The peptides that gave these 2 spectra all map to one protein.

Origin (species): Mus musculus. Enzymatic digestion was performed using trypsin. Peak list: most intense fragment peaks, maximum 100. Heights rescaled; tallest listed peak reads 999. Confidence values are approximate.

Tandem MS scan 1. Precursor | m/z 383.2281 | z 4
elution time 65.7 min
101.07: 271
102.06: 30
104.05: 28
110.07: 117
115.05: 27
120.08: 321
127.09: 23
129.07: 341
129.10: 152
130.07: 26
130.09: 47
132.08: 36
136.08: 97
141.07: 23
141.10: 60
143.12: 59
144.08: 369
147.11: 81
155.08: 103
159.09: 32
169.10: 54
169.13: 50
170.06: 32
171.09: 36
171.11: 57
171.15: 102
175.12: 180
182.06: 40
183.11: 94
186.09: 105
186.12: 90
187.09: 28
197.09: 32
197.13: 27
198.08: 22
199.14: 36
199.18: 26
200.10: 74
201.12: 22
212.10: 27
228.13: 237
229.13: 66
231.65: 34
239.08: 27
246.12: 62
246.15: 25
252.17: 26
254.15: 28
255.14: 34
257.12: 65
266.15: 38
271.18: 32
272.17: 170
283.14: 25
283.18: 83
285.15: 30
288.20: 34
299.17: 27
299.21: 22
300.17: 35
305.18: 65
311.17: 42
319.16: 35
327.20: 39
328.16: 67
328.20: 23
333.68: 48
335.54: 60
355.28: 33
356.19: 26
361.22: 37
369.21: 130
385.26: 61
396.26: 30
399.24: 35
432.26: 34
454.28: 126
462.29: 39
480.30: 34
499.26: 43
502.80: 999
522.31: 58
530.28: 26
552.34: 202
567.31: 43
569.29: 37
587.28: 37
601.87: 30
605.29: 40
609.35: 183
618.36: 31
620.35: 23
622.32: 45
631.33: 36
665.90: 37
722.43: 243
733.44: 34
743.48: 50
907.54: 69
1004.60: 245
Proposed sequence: AGAGAVVPK(+57.02)LSHLPR
How sure: very likely
Peak identities: a2 = 101.07, Imm-H = 110.07, b2 = 129.07, internal-AV-CO = 143.12, internal-VP-CO = 169.13, internal-AV = 171.11, internal-VV-CO = 171.15, y1 = 175.12, internal-LS-H2O = 183.11, internal-GAG = 186.09, internal-VP = 197.13, internal-VV = 199.14, b3 = 200.10, internal-LS = 201.12, internal-GAV = 228.13, a4 = 229.13, y2-NH3 = 255.14, b4 = 257.12, y2 = 272.17, internal-PK(+57.02) = 283.18, internal-AGAV = 299.17, internal-K(+57.02)L = 299.21, a5 = 300.17, internal-GAVV = 327.20, b5 = 328.16, y8(3+) = 335.54, y3 = 385.26, y7(2+) = 454.28, y8(2+) = 502.80, y4 = 522.31, y9(2+) = 552.34, y10(2+) = 601.87, y5 = 609.35, internal-PK(+57.02)LSH = 620.35, y12(2+) = 665.90, y6 = 722.43, internal-PK(+57.02)LSHL = 733.44, y7 = 907.54, y8 = 1004.60

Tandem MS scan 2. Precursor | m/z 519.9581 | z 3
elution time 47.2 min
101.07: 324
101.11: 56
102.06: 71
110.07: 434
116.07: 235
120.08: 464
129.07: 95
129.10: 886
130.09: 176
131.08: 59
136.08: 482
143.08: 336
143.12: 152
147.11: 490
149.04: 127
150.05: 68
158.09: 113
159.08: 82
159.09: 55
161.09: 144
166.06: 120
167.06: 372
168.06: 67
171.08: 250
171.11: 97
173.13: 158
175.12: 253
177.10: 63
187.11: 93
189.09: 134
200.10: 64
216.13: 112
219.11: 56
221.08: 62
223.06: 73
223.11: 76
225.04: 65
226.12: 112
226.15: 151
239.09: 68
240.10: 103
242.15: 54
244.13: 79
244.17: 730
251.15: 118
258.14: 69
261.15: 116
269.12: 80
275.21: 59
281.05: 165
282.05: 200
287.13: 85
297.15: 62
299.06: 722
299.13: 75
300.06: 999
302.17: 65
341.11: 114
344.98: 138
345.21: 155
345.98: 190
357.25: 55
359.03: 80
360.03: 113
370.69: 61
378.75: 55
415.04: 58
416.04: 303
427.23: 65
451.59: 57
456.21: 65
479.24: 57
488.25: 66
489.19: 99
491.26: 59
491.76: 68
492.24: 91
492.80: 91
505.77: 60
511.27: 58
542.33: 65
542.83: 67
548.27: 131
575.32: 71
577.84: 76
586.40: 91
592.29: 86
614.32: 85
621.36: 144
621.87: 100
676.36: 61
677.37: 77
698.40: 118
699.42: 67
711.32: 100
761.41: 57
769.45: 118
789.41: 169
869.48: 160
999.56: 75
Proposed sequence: STQSAVSKAGAGAVVPK
How sure: near certain
Peak identities: Imm-Q = 101.07, Imm-K = 101.11, y1-H2O = 129.10, y1-NH3 = 130.09, y1 = 147.11, a2 = 161.09, b2-H2O = 171.08, b2 = 189.09, y2-H2O = 226.15, y2 = 244.17, b3-H2O = 299.13, y11(2+) = 492.80, y12(2+) = 542.33, y13(2+) = 577.84, y14(2+) = 621.36, y9 = 769.45, b8 = 789.41

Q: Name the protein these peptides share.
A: NADH dehydrogenase [ubiquinone] iron-sulfur protein 7, mitochondrial (Ndufs7, Q9DC70).

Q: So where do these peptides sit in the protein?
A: STQSAVSKAGAGAVVPK (46-62), AGAGAVVPKLSHLPR (54-68).

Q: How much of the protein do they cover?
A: The peptides cover 23 of the 224 residues, i.e. 10%.